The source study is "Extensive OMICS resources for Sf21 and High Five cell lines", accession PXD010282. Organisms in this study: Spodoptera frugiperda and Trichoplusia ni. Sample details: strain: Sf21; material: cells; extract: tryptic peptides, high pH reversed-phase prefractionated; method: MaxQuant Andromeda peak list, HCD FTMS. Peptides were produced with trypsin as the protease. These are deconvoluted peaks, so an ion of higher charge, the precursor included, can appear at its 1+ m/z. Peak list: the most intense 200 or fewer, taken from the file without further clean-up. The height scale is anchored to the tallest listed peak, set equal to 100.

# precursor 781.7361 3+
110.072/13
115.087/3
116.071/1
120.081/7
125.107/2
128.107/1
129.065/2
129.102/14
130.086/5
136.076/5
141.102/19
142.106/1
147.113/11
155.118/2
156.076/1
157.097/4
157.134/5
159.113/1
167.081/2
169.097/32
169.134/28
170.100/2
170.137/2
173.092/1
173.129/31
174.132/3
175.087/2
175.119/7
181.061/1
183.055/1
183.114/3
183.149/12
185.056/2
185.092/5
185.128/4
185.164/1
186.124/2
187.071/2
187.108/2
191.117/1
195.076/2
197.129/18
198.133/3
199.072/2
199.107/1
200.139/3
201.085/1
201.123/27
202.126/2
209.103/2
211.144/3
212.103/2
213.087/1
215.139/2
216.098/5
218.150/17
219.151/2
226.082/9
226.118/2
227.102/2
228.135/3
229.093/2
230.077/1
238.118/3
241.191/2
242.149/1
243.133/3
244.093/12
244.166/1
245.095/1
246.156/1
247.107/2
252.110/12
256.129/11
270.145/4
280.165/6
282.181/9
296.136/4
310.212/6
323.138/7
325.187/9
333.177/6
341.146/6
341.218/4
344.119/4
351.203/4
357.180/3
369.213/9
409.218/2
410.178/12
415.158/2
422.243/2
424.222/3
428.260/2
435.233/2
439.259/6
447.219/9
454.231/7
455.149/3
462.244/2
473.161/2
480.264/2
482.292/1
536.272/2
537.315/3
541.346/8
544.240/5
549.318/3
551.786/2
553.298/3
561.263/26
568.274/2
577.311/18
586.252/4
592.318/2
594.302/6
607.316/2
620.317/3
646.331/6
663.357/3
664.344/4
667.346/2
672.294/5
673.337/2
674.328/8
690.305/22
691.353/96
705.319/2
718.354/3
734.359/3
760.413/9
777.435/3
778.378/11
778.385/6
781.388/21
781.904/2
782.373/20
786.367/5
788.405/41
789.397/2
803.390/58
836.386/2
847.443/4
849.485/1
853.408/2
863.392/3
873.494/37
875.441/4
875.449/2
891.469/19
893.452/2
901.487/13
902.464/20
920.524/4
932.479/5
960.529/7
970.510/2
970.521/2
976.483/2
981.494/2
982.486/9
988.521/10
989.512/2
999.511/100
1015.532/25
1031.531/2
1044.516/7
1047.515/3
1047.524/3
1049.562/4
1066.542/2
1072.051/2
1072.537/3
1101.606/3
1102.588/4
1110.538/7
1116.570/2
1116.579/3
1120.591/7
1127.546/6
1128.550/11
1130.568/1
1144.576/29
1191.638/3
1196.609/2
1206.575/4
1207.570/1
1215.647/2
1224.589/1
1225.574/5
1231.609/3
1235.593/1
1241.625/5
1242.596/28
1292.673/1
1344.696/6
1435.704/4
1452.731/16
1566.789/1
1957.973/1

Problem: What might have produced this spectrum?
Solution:
- ISPALSAHNPINEPVLENNDAK, confident, 99%

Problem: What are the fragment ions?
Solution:
110.072,imm. H
129.102,y1-H2O
130.086,y1-NH3
141.102,internal PA-CO
142.106,internal PA-CO isotope
147.113,y1
157.097,internal SP-CO
157.134,internal AL-CO
167.081,internal SP-H2O
169.097,internal PA
169.134,internal PV-CO
170.100,internal PA isotope
170.137,internal PV-CO isotope
173.129,a2
174.132,a2 isotope
183.114,b2-H2O
183.149,internal PI-CO
185.092,internal SP
185.128,internal AL
187.071,internal DA
197.129,internal PV
198.133,internal PV isotope
199.107,internal EP-CO
200.139,y2-H2O
201.123,b2
202.126,b2 isotope
209.103,internal AH
211.144,internal PI
212.103,internal NP
215.139,internal LE-CO
216.098,internal NE-CO
218.150,y2
219.151,y2 isotope
226.082,internal NE-H2O
227.102,internal EP
228.135,internal IN
229.093,internal NN
230.077,internal ND
238.118,internal SPA-H2O
243.133,internal LE
244.093,internal NE
245.095,internal NE isotope
252.110,internal HN
256.129,internal SPA
280.165,b3-H2O
282.181,internal PAL
296.136,internal SAH
310.212,internal PVL
325.187,internal NPI
333.177,y3
341.146,internal NEP
341.218,a4
344.119,internal NND
351.203,b4-H2O
357.180,internal INE
369.213,b4
409.218,internal LSAH
410.178,internal SAHN
415.158,internal NNDA
447.219,y4
454.231,internal PINE
462.244,internal HNPI
473.161,internal ENND
544.240,y5-NH3
553.298,internal PVLEN
561.263,y5
577.311,internal PALSAH
667.346,internal PVLENN
672.294,y6-H2O
690.305,y6
718.354,y13-NH3 2+
786.367,y7-NH3
803.390,y7
891.469,b9
902.464,y8
960.529,a10
970.510,b10-H2O
981.494,y9-H2O
982.486,y9-NH3
988.521,b10
999.511,y9
1072.051,y20 2+
1101.606,b11
1110.538,y10-H2O
1128.550,y10
1215.647,b12
1224.589,y11-H2O
1225.574,y11-NH3
1242.596,y11
1344.696,b13
1435.704,y13-NH3
1452.731,y13
1566.789,y14
1957.973,y18-NH3

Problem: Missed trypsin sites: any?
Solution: None.

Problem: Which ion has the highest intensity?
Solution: The m/z 999.511 peak is y9, meaning the last 9 residues (PVLENNDAK), charge 1+.

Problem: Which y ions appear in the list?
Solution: y1, y2, y3, y4, y5, y6, y7, y8, y9, y10, y11, y13, y14 and y20.